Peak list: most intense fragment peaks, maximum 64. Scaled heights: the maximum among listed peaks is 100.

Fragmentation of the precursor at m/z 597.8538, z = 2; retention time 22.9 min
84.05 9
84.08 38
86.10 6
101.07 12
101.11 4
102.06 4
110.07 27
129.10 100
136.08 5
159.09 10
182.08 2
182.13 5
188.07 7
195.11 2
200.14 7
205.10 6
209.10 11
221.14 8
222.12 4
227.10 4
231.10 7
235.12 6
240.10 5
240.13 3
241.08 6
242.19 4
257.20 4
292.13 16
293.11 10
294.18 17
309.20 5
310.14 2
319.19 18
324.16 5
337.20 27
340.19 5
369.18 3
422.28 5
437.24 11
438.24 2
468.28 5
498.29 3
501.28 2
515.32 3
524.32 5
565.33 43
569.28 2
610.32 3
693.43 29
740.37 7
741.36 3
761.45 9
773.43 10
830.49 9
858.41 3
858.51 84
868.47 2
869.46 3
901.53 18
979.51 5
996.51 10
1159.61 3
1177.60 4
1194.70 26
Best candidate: KAHPPELKKF (0.99)
Elemental formula: C57H91N15O13
Calculated mass: 1193.6921 Da
Precursor error: +0.8 ppm
Bond coverage: 6 of 9
Residues whose order the peaks leave open: K1-A2, P5-L7
Peak assignments: 84.05 = imm E-H2O, 84.08 = imm K-NH3, 86.10 = imm L/I, 101.11 = a1, 102.06 = imm E, 110.07 = imm H, 182.13 = b2-H2O, 200.14 = b2, 294.18 = y2, 309.20 = a3, 319.19 = b3-H2O, 324.16 = internal PPE, 337.20 = b3, 340.19 = internal PEL, 422.28 = y3, 437.24 = internal PPEL, 468.28 = internal PELK, 498.29 = y8++, 515.32 = b9++, 565.33 = internal PPELK, 693.43 = internal PPELKK, 761.45 = y6, 773.43 = b7, 858.51 = y7, 901.53 = b8, 1194.70 = precursor

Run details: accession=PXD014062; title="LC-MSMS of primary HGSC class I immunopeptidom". The sample under study is from Homo sapiens. Experimental condition: material: ovarian tumor tissue; clinical group: high-grade serous ovarian carcinoma; extract: MHC class I immunoprecipitated peptides (W6/32). No protease digestion was performed before the peptides were measured. These spectra were measured on Q Exactive HF.